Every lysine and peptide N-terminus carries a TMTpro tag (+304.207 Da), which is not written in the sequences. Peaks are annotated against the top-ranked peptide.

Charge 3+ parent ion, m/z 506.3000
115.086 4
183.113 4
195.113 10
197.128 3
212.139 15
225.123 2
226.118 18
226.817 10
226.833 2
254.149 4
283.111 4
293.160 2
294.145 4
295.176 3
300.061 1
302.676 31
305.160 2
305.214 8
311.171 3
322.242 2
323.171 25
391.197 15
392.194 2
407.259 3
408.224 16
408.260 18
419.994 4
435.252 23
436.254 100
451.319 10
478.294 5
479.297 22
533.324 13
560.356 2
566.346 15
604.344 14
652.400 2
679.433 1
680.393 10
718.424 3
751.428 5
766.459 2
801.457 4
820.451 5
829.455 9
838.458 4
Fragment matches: 451.319 y1+ | 566.346 y2+ | 679.433 y3+ | 766.459 y4+ | 533.324 b2+ | 680.393 b3+ | 751.428 b4+ | 838.458 b5+ | 820.451 b5-H2O+ | 652.400 a3+ | 305.214 intact tag
Possible peptides:
1. IDFASLDK 90%
Modified residues: only the fixed ones | Chemical formula: C57[13C]14H115N11[15N]4O20 | Share of listed intensity explained: 16% | Bonds covered: 6 of 7 | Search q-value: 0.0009 | Protein match: 4-hydroxy-tetrahydrodipicolinate synthase (dapA, Q6MRM9) | Species: Bdellovibrio bacteriovorus | Neutral mass: 1515.878 Da

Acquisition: This sample is of Bdellovibrio bacteriovorus HD100 origin. Proteins were subjected to digestion with trypsin. Note that the instrument was Orbitrap Fusion Lumos.